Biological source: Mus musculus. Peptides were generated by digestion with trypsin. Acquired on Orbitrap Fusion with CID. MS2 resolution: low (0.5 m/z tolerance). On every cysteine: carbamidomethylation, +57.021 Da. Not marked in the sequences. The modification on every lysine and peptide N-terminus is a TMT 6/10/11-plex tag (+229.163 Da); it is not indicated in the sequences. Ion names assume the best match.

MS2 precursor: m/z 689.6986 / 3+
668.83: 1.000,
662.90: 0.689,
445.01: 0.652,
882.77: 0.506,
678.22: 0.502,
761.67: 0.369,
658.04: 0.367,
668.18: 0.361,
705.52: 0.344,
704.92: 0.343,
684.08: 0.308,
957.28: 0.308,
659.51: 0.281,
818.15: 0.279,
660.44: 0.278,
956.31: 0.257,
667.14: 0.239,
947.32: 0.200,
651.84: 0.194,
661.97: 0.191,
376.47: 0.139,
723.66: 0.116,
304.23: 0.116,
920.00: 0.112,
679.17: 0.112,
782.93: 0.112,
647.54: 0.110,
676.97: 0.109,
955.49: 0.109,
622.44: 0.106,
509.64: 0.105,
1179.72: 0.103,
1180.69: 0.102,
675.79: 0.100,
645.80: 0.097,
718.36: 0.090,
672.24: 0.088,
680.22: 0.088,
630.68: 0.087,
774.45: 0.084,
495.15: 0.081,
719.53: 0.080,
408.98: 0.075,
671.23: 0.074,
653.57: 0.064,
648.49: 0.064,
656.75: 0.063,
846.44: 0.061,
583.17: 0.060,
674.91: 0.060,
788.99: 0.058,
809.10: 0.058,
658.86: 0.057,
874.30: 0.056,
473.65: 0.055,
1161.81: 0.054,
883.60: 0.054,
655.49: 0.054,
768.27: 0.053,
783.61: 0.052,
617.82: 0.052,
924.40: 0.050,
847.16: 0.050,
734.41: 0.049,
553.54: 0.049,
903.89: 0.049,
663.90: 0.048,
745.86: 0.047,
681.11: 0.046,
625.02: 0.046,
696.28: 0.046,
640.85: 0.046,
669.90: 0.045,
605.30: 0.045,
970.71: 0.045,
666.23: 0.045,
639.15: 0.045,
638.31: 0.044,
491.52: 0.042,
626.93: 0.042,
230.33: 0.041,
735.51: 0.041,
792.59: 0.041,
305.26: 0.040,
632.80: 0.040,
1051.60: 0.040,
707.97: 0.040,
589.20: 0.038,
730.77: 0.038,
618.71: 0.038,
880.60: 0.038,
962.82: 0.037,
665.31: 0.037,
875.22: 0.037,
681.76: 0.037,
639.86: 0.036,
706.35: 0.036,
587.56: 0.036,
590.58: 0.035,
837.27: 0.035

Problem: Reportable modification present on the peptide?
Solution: No, there is none to report.

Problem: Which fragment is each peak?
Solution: 304.23 [y(2) +ER], 659.51 [y(5) +LLE], 774.45 [y(6) +D], 1179.72 [y(9) +EFE], 587.56 [b(1) +K], 445.01 [b(3)^2+ +WD], 509.64 [b(4)^2+ +E], 647.54 [b(6)^2+ +FE], 704.92 [b(7)^2+ +D], 761.67 [b(8)^2+ +L], 818.15 [b(9)^2+ +L], 882.77 [b(10)^2+ +E], 947.32 [b(11)^2+ +E], 684.08 [precursor-H2O^3+]

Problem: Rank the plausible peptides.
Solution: {"KWDEFEDLLEER": 0.99}

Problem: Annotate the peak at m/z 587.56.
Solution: The peak at m/z 587.56 is b(1): the first residue (K), charge 1+.

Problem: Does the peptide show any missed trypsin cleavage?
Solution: Missed cleavage count: 1; located after K1.